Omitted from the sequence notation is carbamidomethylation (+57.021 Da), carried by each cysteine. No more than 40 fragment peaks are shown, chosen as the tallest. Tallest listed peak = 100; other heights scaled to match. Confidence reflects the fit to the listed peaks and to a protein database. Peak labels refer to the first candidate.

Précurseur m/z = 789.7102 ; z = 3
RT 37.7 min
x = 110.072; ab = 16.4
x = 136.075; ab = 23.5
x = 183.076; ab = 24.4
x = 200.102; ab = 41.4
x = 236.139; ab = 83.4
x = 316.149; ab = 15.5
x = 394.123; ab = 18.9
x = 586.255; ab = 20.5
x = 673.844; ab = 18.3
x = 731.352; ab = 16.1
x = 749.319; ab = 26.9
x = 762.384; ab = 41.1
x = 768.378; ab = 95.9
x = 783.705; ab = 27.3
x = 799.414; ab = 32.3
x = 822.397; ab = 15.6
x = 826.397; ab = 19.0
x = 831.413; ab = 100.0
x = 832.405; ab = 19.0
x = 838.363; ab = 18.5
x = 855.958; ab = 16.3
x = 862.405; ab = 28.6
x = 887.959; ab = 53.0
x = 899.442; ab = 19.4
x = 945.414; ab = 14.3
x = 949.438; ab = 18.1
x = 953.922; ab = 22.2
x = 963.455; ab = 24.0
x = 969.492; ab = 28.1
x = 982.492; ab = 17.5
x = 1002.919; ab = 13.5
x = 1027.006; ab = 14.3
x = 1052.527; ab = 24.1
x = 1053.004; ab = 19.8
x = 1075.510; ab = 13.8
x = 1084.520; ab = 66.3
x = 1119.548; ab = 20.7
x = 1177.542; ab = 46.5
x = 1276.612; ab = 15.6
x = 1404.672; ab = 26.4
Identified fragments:
- y9, 982.492
- y10, 1119.548
- y12++, 673.844
- y13++, 731.352
- y15++, 831.413
- y16++, 887.959
- y17++, 969.492
- y18++, 1027.006
- y19++, 1084.520
- b2, 200.102
- y15-CH4SO++, 799.414
- y15-H2O++, 822.397
- y16-CH4SO++, 855.958
- y19-H2O++, 1075.510
- b2-NH3, 183.076
- precursor-CH4SO+++, 768.378
- precursor-H2O+++, 783.705
- internal SLD, 316.149
- internal DDY, 394.123
- imm. H, 110.072
- imm. Y, 136.075
Best match: AQDDYISLDVQHTSSISGM[Oxidation]KR
Match probability: 0.90
Formula: C98H159N29O37S; Calculated monoisotopic mass: 2366.1172 Da; Error: -3.6 ppm; Intensity explained: 57%; Bonds covered: 9 of 20; From protein: Intron Large complex component GCFC2 (GCFC2, P16383); Residues: 152-172; Observed mass: 2366.109 Da

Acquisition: The sample was obtained from Homo sapiens. Digest: trypsin. The experiment used HCD for fragmentation.